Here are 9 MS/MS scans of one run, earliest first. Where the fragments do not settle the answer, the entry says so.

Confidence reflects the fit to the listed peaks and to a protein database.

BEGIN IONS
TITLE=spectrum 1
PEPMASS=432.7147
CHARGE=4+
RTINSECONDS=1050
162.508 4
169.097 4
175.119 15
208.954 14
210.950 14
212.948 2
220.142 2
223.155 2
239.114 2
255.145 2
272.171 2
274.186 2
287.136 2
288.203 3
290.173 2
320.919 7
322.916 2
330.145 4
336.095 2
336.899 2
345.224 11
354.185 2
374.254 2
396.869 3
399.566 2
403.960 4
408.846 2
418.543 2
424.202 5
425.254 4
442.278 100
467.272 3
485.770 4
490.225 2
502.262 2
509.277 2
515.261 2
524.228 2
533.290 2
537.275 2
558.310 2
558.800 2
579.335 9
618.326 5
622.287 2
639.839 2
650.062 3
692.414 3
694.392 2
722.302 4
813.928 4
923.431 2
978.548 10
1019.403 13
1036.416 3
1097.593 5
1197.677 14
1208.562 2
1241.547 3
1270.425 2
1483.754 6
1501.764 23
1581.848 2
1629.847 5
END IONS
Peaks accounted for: 175.119 (y1); 274.186 (y2); 345.224 (y3); 442.278 (y4); 579.335 (y5); 290.173 (y5++); 692.414 (y6); 978.548 (y9); 558.310 (y10++); 639.839 (y11++); 1036.416 (b9); 425.254 (y4-NH3); 1097.593 (y10-H2O); 1501.764 (y14-H3PO4); 169.097 (b2-NH3); 255.145 (b3-H3PO4); 336.095 (b3-NH3); 515.261 (b5-H3PO4); 1019.403 (b9-NH3); 239.114 (int HT); 287.136 (int TGQ)
ID: KGS(ph)PYHTGQLHPAVR
Confidence in the match: very strong
Bond coverage: 9 of 14

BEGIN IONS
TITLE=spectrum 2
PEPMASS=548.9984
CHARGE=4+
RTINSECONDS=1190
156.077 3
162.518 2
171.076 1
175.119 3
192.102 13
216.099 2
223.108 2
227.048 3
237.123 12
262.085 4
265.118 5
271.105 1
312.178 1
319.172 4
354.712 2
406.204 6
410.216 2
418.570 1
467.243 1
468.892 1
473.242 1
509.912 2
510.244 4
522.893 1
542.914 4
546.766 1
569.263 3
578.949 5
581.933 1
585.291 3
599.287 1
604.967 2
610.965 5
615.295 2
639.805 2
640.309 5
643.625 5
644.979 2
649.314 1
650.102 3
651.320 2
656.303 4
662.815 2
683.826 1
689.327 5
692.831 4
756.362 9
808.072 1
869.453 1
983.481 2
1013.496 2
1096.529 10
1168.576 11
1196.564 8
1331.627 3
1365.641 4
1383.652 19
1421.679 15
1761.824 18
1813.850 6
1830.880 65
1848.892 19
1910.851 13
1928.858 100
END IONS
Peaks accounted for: 175.119 (y1); 319.172 (y3); 689.327 (y7); 1196.564 (y11); 662.815 (y12++); 1421.679 (y13); 1928.858 (y17); 643.625 (y17+++); 265.118 (b2); 216.099 (y4-NH3++); 1830.880 (y17-H3PO4); 1910.851 (y17-H2O); 237.123 (a2)
ID: YTPSRS(ph)PQTYSRPGSESGR
Confidence in the match: moderate
Competing matches: YTPS(ph)RSPQTYSRPGSESGR (very weak)

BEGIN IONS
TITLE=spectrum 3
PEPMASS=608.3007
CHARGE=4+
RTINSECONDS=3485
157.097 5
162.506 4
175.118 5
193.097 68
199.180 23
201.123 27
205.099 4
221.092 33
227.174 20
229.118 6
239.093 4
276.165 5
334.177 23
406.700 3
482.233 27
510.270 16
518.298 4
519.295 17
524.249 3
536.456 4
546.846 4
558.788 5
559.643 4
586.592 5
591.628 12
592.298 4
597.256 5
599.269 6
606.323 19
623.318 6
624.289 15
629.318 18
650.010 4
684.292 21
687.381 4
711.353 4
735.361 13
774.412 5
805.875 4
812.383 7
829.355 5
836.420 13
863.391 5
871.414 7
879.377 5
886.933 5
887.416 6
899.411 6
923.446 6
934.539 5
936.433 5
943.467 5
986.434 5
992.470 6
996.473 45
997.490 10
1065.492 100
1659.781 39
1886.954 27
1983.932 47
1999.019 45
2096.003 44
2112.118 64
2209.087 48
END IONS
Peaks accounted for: 175.118 (y1); 482.233 (y4); 597.256 (y5); 684.292 (y6); 812.383 (y7); 406.700 (y7++); 899.411 (y8); 996.473 (y9); 879.377 (y15++); 586.592 (y15+++); 624.289 (y16+++); 1983.932 (y17); 992.470 (y17++); 221.092 (b2); 334.177 (b3); 1065.492 (y10-H3PO4); 711.353 (y13-H3PO4++); 1659.781 (y15-H3PO4); 886.933 (y16-H3PO4++); 943.467 (y17-H3PO4++); 1999.019 (y18-H3PO4); 2112.118 (y19-H3PO4); 193.097 (a2); 199.180 (int LL-CO); 227.174 (int LL)
ID: GYLLLLTHNNKS(ph)PSKSDYGSR
Confidence in the match: very strong
Bond coverage: 12 of 20

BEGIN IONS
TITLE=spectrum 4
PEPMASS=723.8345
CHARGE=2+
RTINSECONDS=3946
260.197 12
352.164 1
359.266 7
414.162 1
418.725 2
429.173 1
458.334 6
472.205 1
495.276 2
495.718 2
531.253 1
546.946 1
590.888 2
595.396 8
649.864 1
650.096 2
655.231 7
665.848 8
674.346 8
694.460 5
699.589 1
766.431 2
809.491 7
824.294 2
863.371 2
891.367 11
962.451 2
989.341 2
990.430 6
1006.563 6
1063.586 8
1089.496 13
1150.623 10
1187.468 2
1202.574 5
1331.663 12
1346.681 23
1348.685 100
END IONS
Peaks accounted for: 260.197 (y2); 359.266 (y3); 458.334 (y4); 595.396 (y5); 694.460 (y6); 809.491 (y7); 989.341 (b9); 1187.468 (b11); 1006.563 (y9-H3PO4); 1063.586 (y10-H3PO4); 1150.623 (y11-H3PO4); 655.231 (b7-H3PO4); 891.367 (b9-H3PO4); 990.430 (b10-H3PO4); 495.718 (b10-H3PO4++); 1089.496 (b11-H3PO4); 1202.574 (b12-H3PO4); 352.164 (int DVH)
ID: (pyro)-QSSGS(ph)QDVHVVLK
Confidence in the match: moderate
Competing matches: (pyro)-QSS(ph)GSQDVHVVLK (very weak); (pyro)-QS(ph)SGSQDVHVVLK (very weak)

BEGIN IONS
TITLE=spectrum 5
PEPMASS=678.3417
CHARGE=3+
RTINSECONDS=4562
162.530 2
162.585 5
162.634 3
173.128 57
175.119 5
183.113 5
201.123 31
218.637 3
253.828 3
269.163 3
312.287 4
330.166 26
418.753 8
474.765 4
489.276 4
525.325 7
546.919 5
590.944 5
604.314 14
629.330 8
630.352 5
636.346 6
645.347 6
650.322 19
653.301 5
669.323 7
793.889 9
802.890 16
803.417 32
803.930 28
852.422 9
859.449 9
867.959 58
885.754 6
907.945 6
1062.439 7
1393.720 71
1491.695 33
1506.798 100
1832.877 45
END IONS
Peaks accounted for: 175.119 (y1); 525.325 (y4); 653.301 (y11++); 1491.695 (y13); 802.890 (y14++); 852.422 (y15++); 1832.877 (y16); 201.123 (b2); 330.166 (b3); 604.314 (y11-H3PO4++); 1393.720 (y13-H3PO4); 1506.798 (y14-H3PO4); 793.889 (y14-H2O++); 867.959 (y16-H3PO4++); 907.945 (y16-H2O++); 183.113 (b2-H2O); 173.128 (a2)
ID: SLEVLSVTEQGS(ph)PTPPRR
Confidence in the match: weak
Competing matches: SLEVLSVTEQGSPT(ph)PPRR (very weak)

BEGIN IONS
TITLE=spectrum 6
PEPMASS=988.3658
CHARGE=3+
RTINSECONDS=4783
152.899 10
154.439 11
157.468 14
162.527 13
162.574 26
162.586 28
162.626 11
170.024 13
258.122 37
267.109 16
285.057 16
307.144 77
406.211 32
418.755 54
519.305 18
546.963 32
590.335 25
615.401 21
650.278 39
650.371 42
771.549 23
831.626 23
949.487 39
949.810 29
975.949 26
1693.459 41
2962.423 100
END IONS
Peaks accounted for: 307.144 (y2); 406.211 (y3); 519.305 (y4); 590.335 (y5); 258.122 (b2)
ID: AWVC(cam)DGDSDC(cam)EDNSDEDNC(cam)EALVC(cam)K
Confidence in the match: weak

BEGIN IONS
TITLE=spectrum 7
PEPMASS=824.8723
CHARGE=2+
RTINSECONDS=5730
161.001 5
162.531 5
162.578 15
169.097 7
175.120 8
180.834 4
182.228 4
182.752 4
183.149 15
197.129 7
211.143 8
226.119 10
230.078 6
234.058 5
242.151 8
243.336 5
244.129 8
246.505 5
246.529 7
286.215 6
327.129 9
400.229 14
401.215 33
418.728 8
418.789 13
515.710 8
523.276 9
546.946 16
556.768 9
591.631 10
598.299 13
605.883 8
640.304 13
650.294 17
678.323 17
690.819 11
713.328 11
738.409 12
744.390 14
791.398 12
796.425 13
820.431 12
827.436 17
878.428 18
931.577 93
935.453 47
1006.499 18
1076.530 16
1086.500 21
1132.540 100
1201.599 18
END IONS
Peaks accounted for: 175.120 (y1); 401.215 (y3); 678.323 (y5); 791.398 (y6); 878.428 (y7); 935.453 (y8); 1006.499 (y9); 1132.540 (y11-H3PO4); 640.304 (y12-H3PO4++)
ID: LGTFGS(ph)AGSINYPER
Confidence in the match: very strong
Bond coverage: 7 of 14

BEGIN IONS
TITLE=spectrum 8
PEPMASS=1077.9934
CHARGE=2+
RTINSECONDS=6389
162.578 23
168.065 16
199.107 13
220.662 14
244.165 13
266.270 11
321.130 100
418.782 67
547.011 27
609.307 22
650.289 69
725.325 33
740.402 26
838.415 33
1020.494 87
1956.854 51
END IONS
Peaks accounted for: 244.165 (y2); 725.325 (y6); 838.415 (y7); 1956.854 (y18); 199.107 (b2); 1020.494 (y9-H2O)
ID: TPPQTGSPSS(ph)PTVLSC(cam)FSPK
Confidence in the match: very weak
Competing matches: TPPQTGS(ph)PSSPTVLSC(cam)FSPK (very weak); TPPQTGSPS(ph)SPTVLSC(cam)FSPK (very weak)

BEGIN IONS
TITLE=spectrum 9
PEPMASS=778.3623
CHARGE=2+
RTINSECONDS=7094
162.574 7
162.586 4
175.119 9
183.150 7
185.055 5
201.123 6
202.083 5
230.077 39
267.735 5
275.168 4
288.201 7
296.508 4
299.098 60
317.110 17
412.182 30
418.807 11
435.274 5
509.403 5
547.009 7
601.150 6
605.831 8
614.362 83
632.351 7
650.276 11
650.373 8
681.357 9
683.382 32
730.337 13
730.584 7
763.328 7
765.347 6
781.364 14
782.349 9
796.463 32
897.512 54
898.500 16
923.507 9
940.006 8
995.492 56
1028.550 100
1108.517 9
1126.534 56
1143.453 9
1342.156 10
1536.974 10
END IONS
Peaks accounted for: 175.119 (y1); 288.201 (y2); 614.362 (y6); 781.364 (y7); 995.492 (y9); 1126.534 (y10); 230.077 (b2); 317.110 (b3); 683.382 (y7-H3PO4); 796.463 (y8-H3PO4); 897.512 (y9-H3PO4); 1028.550 (y10-H3PO4); 1108.517 (y10-H2O); 299.098 (b3-H2O); 412.182 (b4-H2O); 202.083 (a2); 201.123 (int SI)
ID: NDSIMTLS(ph)PSAALR
Confidence in the match: very strong
Bond coverage: 8 of 13

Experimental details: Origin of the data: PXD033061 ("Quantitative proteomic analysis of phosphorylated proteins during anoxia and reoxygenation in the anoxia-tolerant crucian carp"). Origin (species): Carassius carassius. The study asks how protein phosphorylation in the brain and liver of the anoxia-tolerant crucian carp changes during anoxia and reoxygenation. Fish were kept 5 days in normoxia, 5 days in anoxia, or 5 days in anoxia followed by 1 day of reoxygenation, and phosphopeptides were quantified label-free. This deposit holds only brain runs. Recorded for this sample: material: brain; extract: phosphopeptides (TiO2 enrichment). Protease used: trypsin. The instrument used was Q Exactive.